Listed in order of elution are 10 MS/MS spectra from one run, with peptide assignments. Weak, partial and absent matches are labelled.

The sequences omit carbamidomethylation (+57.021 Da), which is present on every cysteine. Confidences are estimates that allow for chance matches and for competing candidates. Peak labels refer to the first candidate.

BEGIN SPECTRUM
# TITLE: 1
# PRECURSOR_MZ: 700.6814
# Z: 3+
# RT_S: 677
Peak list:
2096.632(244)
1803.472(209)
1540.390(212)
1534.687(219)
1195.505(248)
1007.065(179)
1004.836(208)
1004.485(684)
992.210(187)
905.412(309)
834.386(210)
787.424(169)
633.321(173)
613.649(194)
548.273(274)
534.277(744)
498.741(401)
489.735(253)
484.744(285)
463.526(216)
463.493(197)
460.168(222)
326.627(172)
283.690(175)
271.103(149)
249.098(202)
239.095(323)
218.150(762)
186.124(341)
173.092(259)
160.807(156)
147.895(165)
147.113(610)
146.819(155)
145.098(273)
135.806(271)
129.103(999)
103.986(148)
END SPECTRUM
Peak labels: {"147.113": "y_1 +K", "218.150": "y_2 +A", "834.386": "y_8", "905.412": "y_9 +A", "1004.485": "y_10 +V", "173.092": "b_2 +AT", "498.741": "b_9++", "548.273": "b_10++ +V", "633.321": "b_12++ +VA", "129.103": "y_1-H2O", "489.735": "b_9-H2O++", "145.098": "a_2"}
ID: ATGKKEDEHVVASDADLDAK as its M+1 isotope, probability 90%
Backbone bonds with an ion: 7 of 19
From protein: Islet cell autoantigen 1 (Ica1, P97411)
Location: 39-58

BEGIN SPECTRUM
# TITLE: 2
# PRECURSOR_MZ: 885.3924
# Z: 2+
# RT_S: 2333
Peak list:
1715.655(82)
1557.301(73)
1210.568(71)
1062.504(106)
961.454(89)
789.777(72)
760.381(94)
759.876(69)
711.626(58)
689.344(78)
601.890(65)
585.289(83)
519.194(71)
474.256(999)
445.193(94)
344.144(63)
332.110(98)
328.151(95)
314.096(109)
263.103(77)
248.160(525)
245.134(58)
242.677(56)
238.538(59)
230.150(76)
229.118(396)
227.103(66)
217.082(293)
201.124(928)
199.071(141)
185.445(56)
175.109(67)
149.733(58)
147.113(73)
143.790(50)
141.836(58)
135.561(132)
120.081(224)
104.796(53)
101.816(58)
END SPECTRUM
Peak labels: {"147.113": "y_1 +K", "248.160": "y_2 +T", "474.256": "y_4 +PE", "689.344": "y_6 +SQ", "760.381": "y_7 +A", "961.454": "y_9 +SN", "1062.504": "y_10 +T", "229.118": "b_2 +DL", "344.144": "b_3 +D", "445.193": "b_4 +T", "230.150": "y_2-H2O", "585.289": "y_5-NH3", "201.124": "a_2", "199.071": "int. DT-H2O", "217.082": "int. DT", "227.103": "int. PE", "263.103": "int. DF", "314.096": "int. DTD-H2O", "328.151": "int. PET", "332.110": "int. DTD", "120.081": "F immonium"}
ID: DLDTDFTSNASQPETK as its M+1 isotope, probability 80% or DLDTDFTSN(+0.98)ASQPETK, probability 10%
The extra dalton could be deamidation or an isotope peak.
From protein: Carboxypeptidase D (Cpd, O89001)
Location: 1059-1074

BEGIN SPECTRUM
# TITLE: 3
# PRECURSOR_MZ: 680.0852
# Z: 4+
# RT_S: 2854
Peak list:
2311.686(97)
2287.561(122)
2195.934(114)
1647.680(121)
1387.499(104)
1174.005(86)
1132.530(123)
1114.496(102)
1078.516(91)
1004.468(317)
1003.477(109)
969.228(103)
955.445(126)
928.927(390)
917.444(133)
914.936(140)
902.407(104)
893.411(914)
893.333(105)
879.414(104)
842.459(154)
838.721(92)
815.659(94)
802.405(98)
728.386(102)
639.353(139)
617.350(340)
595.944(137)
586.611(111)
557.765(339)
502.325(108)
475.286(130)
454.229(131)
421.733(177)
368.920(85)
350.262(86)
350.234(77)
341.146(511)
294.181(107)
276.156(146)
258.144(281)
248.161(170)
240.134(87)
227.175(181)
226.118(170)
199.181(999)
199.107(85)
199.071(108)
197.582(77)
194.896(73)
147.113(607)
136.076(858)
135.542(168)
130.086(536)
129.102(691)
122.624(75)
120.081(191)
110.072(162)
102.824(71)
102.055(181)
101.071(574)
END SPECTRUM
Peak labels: {"147.113": "y_1 +K", "276.156": "y_2 +E", "502.325": "y_4 +LL", "617.350": "y_5 +D", "842.459": "y_7 +PQ", "421.733": "y_7++", "902.407": "b_15++", "129.102": "y_1-H2O", "130.086": "y_1-NH3", "258.144": "y_2-H2O", "728.386": "y_6-NH3", "955.445": "b_8-H2O", "893.411": "b_15-H2O++", "928.927": "b_16-H2O++", "102.055": "a_1", "199.107": "a_2", "199.181": "int. LL-CO", "226.118": "int. PQ", "227.175": "int. LL", "341.146": "int. PQD", "454.229": "int. PQDL", "101.071": "Q immonium", "110.072": "H immonium", "136.076": "Y immonium"}
ID: EPLMRMSQHYRTGSEAPQDLLEK as its M+1 isotope, probability 90%
Backbone bonds with an ion: 6 of 22
From protein: Thimet oligopeptidase (Thop1, Q8C1A5)
Location: 516-538

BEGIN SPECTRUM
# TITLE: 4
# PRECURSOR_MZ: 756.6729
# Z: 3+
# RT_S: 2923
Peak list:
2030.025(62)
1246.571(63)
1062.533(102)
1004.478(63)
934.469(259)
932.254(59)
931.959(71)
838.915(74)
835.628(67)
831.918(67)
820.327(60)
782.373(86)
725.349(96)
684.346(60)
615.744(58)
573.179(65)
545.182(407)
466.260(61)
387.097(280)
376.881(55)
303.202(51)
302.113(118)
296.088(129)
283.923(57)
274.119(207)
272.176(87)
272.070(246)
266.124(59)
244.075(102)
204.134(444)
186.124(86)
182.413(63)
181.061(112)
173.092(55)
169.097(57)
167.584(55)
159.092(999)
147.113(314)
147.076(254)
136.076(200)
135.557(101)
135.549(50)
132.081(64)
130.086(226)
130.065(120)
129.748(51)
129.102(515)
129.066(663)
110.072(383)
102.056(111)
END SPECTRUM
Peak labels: {"147.113": "y_1 +K", "204.134": "y_2 +G", "303.202": "y_3 +V", "934.469": "y_8", "1062.533": "y_9 +Q", "725.349": "y_12++ +SYH", "782.373": "y_13++ +N", "838.915": "y_14++ +L", "931.959": "y_15++ +W", "129.102": "y_1-H2O", "130.086": "y_1-NH3", "186.124": "y_2-H2O", "272.070": "b_2-H2O", "387.097": "b_3-H2O", "573.179": "b_4-H2O", "102.056": "a_1", "266.124": "int. HQ", "274.119": "int. DW-CO", "302.113": "int. DW", "110.072": "H immonium", "136.076": "Y immonium", "159.092": "W immonium"}
ID: ECDWLNSYHQTCRDVVGK as its M+1 isotope, probability 99%
Backbone bonds with an ion: 9 of 17
From protein: Xaa-Pro aminopeptidase 1 (Xpnpep1, Q6P1B1)
Location: 581-598

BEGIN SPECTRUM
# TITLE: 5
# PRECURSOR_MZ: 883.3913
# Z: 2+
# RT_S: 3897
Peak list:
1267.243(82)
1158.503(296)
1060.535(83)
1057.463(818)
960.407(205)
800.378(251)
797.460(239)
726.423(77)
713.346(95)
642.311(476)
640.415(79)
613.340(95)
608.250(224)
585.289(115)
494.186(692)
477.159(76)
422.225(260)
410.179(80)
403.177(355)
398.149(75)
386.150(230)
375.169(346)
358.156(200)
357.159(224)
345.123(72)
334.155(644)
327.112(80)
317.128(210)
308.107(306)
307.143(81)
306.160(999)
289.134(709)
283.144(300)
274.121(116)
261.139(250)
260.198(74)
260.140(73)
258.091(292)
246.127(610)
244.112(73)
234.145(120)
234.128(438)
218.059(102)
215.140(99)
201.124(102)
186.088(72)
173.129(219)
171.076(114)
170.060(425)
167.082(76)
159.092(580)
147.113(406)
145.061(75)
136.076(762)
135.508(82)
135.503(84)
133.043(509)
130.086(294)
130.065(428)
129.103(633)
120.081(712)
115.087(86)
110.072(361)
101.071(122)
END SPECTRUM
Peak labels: {"147.113": "y_1 +K", "234.145": "y_2 +S", "422.225": "y_4 +ST", "585.289": "y_5 +Y", "642.311": "y_6 +G", "713.346": "y_7 +A", "800.378": "y_8 +S", "960.407": "y_9 +C", "1057.463": "y_10 +P", "1158.503": "y_11 +T", "334.155": "b_2 +WF", "494.186": "b_3 +C", "129.103": "y_1-H2O", "130.086": "y_1-NH3", "306.160": "a_2", "215.140": "int. IT", "246.127": "int. CI-CO", "258.091": "int. PC", "274.121": "int. CI", "308.107": "int. FC", "327.112": "int. PCS-H2O", "345.123": "int. PCS", "357.159": "int. CIT-H2O", "375.169": "int. CIT", "120.081": "F immonium", "133.043": "C(cam) immonium", "136.076": "Y immonium", "159.092": "W immonium"}
ID: WFCITPCSAGYSTSK as its M+1 isotope, probability 99%
Backbone bonds with an ion: 12 of 14
From protein: Mucin 17, cell surface associated (Muc17, E9PWP7)
Location: 4342-4356

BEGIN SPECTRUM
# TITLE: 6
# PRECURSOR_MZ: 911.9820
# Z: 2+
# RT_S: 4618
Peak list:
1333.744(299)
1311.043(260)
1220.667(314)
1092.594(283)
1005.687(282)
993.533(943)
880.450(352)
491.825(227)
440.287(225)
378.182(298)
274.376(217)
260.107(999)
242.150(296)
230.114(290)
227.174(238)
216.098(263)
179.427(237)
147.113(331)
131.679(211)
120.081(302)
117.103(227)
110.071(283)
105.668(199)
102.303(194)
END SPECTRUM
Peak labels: {"147.113": "y_1 +K", "880.450": "y_7", "993.533": "y_8 +L", "1092.594": "y_9 +V", "1220.667": "y_10 +Q", "1333.744": "y_11 +L", "260.107": "b_2 +VC", "230.114": "int. TQ", "242.150": "int. QL", "120.081": "F immonium"}
ID: VCTQLQVLTEAFREK as its M+1 isotope, probability 99%
Backbone bonds with an ion: 7 of 14
From protein: Peflin (Pef1, Q8BFY6)
Location: 237-251

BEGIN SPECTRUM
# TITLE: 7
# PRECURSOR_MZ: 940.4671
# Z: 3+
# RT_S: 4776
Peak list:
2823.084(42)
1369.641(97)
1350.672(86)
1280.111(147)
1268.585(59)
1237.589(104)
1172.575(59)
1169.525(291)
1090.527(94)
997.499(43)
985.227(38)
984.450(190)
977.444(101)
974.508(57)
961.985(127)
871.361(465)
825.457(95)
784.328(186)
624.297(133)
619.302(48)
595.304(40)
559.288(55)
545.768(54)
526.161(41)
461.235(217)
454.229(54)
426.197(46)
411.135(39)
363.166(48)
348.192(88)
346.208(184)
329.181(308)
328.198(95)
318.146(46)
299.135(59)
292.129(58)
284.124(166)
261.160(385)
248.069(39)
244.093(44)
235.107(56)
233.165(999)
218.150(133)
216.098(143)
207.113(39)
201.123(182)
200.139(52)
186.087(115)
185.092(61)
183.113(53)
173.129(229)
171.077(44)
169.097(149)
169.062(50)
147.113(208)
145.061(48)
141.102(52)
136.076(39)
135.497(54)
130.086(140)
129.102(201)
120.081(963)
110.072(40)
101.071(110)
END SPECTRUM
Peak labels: {"147.113": "y_1 +K", "218.150": "y_2 +A", "346.208": "y_3 +Q", "461.235": "y_4 +D", "624.297": "y_5 +Y", "784.328": "y_6 +C", "871.361": "y_7 +S", "984.450": "y_8 +L", "1169.525": "y_10 +GQ", "1268.585": "y_11 +V", "1369.641": "y_12 +T", "261.160": "b_2 +LF", "348.192": "b_3 +S", "1237.589": "b_13", "619.302": "b_13++", "1350.672": "b_14 +L", "129.102": "y_1-H2O", "130.086": "y_1-NH3", "200.139": "y_2-H2O", "201.123": "y_2-NH3", "328.198": "y_3-H2O", "329.181": "y_3-NH3", "559.288": "b_6-H2O", "233.165": "a_2", "145.061": "int. SG", "186.087": "int. GQ", "207.113": "int. FS-CO", "216.098": "int. SGA", "235.107": "int. FS", "244.093": "int. DQ", "248.069": "int. SC", "292.129": "int. FSG", "363.166": "int. FSGA", "411.135": "int. SCY", "526.161": "int. SCYD", "101.071": "Q immonium", "120.081": "F immonium", "136.076": "Y immonium"}
ID: LFSGATMASSRGALVTVGQLSCYDQAK as its M+1 isotope, probability 99%
Backbone bonds with an ion: 15 of 26
From protein: Mitochondrial dicarboxylate carrier (Slc25a10, Q9QZD8)
Location: 159-185

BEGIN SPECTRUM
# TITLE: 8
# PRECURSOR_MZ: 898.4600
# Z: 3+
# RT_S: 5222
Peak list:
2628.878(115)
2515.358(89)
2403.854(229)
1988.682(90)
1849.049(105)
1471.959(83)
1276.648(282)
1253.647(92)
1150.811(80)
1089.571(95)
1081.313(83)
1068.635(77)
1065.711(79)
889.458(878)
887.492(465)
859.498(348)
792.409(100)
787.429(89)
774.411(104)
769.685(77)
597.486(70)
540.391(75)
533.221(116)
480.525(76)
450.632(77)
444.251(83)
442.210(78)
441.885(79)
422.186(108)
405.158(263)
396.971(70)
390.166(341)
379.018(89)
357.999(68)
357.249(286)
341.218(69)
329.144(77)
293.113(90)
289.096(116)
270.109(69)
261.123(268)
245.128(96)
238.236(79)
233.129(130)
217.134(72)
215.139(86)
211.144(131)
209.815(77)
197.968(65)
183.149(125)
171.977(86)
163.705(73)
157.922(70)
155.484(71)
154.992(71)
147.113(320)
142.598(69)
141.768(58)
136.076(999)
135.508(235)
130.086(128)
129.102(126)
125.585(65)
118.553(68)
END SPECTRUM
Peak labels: {"147.113": "y_1 +K", "357.249": "y_3 +PI", "792.409": "y_6 +FCQ", "889.458": "y_7 +P", "1089.571": "y_9 +SL", "215.139": "b_2 +LT", "774.411": "b_7", "887.492": "b_8 +L", "444.251": "b_8++", "1276.648": "b_11 +PYE", "129.102": "y_1-H2O", "130.086": "y_1-NH3", "859.498": "a_8", "183.149": "int. LP-CO", "211.144": "int. LP", "217.134": "int. PF-CO", "233.129": "int. PY-CO", "245.128": "int. PF", "261.123": "int. PY", "289.096": "int. CQ", "293.113": "int. YE", "390.166": "int. PYE", "405.158": "int. PFC", "533.221": "int. PFCQ", "136.076": "Y immonium"}
ID: LTSSRTQLPYEYYSLPFCQPIK as its M+2 isotope, probability 90%
Backbone bonds with an ion: 9 of 21
From protein: Transmembrane 9 superfamily member 4 (Tm9sf4, Q8BH24)
Location: 47-68

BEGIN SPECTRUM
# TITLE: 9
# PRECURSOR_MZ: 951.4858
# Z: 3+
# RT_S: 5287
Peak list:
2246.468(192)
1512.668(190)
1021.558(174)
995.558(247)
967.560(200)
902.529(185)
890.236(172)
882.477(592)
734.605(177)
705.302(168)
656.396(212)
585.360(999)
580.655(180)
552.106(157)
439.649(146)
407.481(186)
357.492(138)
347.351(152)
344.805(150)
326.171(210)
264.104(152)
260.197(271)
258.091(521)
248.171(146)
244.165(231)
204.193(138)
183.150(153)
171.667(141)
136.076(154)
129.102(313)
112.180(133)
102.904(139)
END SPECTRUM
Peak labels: {"260.197": "y_2 +LK", "585.360": "y_5 +PEV", "656.396": "y_6 +A", "902.529": "y_8 +FV", "882.477": "b_8", "995.558": "b_9 +L", "129.102": "y_1-H2O", "967.560": "a_9", "326.171": "int. PEV", "136.076": "Y immonium"}
ID: QLRAENGLLM(+15.99)TPCYTANFVAPEVLK as its M+1 isotope, probability 50% or QLRAENGLLM(+15.99)TPCYTAN(+0.98)FVAPEVLK, probability 40%
The extra dalton could be deamidation or an isotope peak.

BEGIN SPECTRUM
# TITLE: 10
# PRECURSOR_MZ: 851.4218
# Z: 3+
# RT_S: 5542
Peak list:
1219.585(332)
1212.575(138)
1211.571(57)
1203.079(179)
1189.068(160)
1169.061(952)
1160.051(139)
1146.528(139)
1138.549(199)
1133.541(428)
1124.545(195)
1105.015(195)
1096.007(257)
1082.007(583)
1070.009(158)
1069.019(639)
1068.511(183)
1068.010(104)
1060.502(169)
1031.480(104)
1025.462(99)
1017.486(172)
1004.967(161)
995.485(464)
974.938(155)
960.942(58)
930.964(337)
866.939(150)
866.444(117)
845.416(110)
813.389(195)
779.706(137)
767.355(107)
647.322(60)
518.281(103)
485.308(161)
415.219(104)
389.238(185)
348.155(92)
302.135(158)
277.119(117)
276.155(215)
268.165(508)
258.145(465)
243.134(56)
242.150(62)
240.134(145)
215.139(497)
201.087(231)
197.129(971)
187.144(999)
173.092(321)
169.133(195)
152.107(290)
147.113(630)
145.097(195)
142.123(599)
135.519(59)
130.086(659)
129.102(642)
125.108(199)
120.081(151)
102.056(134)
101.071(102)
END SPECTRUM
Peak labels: {"147.113": "y_1 +K", "276.155": "y_2 +E", "389.238": "y_3 +L", "518.281": "y_4 +E", "647.322": "y_5 +E", "866.444": "y_14++", "930.964": "y_15++ +E", "995.485": "y_16++ +E", "1069.019": "y_17++ +F", "1133.541": "y_18++ +E", "1169.061": "y_19++ +A", "779.706": "y_19+++", "1219.585": "y_20++ +T", "813.389": "y_20+++", "215.139": "b_2 +LT", "415.219": "b_4 +AE", "1017.486": "b_17++", "1082.007": "b_18++ +E", "1138.549": "b_19++ +L", "1203.079": "b_20++ +E", "129.102": "y_1-H2O", "130.086": "y_1-NH3", "258.145": "y_2-H2O", "1060.502": "y_17-NH3++", "1124.545": "y_18-H2O++", "1160.051": "y_19-H2O++", "197.129": "b_2-H2O", "268.165": "b_3-H2O", "187.144": "a_2", "845.416": "parent-NH3+++", "145.097": "int. TA-CO", "173.092": "int. TA", "201.087": "int. AE", "242.150": "int. IQ", "243.134": "int. EL", "277.119": "int. EF", "302.135": "int. TAE", "348.155": "int. AEF", "101.071": "Q immonium", "102.056": "E immonium", "120.081": "F immonium", "866.939": "y_14++ isotope"}
ID: LTAEFEEAQRTACRIQEELEK as its M+1 isotope, probability 99%
Backbone bonds with an ion: 12 of 20
From protein: Ribosome-binding protein 1 (Rrbp1, Q99PL5)
Location: 1506-1526

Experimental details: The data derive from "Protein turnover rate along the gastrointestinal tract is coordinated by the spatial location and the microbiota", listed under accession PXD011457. Organism of origin: Mus musculus. Peptides were generated by digestion with trypsin. Fragmentation by HCD.